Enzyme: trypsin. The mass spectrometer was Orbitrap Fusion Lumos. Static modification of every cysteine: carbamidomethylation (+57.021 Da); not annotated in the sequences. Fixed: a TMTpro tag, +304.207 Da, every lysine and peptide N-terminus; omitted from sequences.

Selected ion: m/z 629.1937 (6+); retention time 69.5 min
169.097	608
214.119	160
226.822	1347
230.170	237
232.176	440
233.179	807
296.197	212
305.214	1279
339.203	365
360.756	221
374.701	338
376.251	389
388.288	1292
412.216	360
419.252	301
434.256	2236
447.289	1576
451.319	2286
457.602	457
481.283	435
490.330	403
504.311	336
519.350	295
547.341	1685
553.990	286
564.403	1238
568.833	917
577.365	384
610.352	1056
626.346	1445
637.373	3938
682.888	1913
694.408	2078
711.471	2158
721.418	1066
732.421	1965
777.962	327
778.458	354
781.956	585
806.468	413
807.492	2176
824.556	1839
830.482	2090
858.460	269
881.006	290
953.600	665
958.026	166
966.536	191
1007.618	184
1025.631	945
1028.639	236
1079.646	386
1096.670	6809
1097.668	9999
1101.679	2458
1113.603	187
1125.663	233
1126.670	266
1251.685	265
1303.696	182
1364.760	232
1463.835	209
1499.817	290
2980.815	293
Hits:
1. AAYSSGKPAIGVGAGNTPVVIDETADIKR (99%)
Elemental formula: C148[13C]21H280N38[15N]6O51; Precursor mass error: -0.3 ppm; Explained intensity: 34%; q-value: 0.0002; Observed mass: 3769.119 Da; Stretches of unproven order: S4-K7, P8-A9, V12-A14, G15-N16, T24-D26, I27-R29
Fragment annotation:
169.097	608 ?
214.119	160 internal GVG
226.822	1347 ?
230.170	237 ?
232.176	440 ?
233.179	807 ?
296.197	212 internal PVV
305.214	1279 whole tag
339.203	365 internal PAIG
360.756	221 y3(2+)
374.701	338 ?
376.251	389 b1
388.288	1292 ?
412.216	360 internal NTPV
419.252	301 ?
434.256	2236 ?
447.289	1576 b2
451.319	2286 ?
457.602	457 ?
481.283	435 ?
490.330	403 ?
504.311	336 y6(2+)
519.350	295 ?
547.341	1685 ?
553.990	286 y12(3+)
564.403	1238 ?
568.833	917 y7(2+)
577.365	384 internal SGK
610.352	1056 b3
626.346	1445 y8(2+)
637.373	3938 b7(2+)
682.888	1913 y9(2+)
694.408	2078 ?
711.471	2158 ?
721.418	1066 b9(2+)
732.421	1965 y10(2+)
777.962	327 b10(2+)
778.458	354 b10(2+) iso1
781.956	585 y11(2+)
806.468	413 b11(2+)
807.492	2176 ?
824.556	1839 ?
830.482	2090 y12(2+)
858.460	269 ?
881.006	290 y13(2+)
953.600	665 ?
958.026	166 y15-17(2+)
966.536	191 y15(2+)
1007.618	184 y6
1025.631	945 ?
1028.639	236 ?
1079.646	386 ?
1096.670	6809 ?
1097.668	9999 ?
1101.679	2458 ?
1113.603	187 ?
1125.663	233 ?
1126.670	266 ?
1251.685	265 y8
1303.696	182 ?
1364.760	232 y9
1463.835	209 y10
1499.817	290 ?
2980.815	293 ?